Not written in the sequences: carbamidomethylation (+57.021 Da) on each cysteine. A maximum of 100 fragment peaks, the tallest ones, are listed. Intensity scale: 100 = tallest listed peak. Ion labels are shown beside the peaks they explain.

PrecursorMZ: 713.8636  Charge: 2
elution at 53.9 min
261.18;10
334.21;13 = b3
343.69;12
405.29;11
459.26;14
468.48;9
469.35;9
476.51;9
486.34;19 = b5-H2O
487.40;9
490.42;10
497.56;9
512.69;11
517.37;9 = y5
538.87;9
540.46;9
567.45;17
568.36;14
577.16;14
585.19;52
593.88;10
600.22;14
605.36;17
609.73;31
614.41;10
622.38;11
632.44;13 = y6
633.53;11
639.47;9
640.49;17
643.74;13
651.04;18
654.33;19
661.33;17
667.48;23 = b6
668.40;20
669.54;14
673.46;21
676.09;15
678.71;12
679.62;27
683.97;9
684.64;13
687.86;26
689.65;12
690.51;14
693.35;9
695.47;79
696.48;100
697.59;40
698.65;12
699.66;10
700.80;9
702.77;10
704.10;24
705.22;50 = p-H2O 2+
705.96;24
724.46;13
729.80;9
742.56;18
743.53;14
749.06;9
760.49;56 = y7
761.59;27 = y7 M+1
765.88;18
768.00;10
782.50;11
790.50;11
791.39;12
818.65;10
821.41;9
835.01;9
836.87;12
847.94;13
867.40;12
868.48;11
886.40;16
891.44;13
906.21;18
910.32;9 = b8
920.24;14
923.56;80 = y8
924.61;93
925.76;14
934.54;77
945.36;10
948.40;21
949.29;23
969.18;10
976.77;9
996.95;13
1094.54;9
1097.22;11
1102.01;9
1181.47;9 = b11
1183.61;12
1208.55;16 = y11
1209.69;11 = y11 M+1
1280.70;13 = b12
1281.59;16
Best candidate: AFDGLYQDTAVVK [confident]
Theoretical neutral mass: 1425.7140 Da
Mass error: -0.9 ppm
Share of listed intensity explained: 19%
Species: Mus musculus
Precursor neutral mass: 1425.713 Da
Order not fixed by the main ion series: A1-F2, G4-L5, T9-V11

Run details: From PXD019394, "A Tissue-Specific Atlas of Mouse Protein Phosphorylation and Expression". The sample under study is from Mus musculus. The sample: run type: fraction series; material: brain; extract: whole proteome, in-gel tryptic digest; fraction: 1. Cleaved with trypsin. Spectra were recorded on LTQ Orbitrap using CID fragmentation. MS2 resolution: low (0.5 m/z tolerance).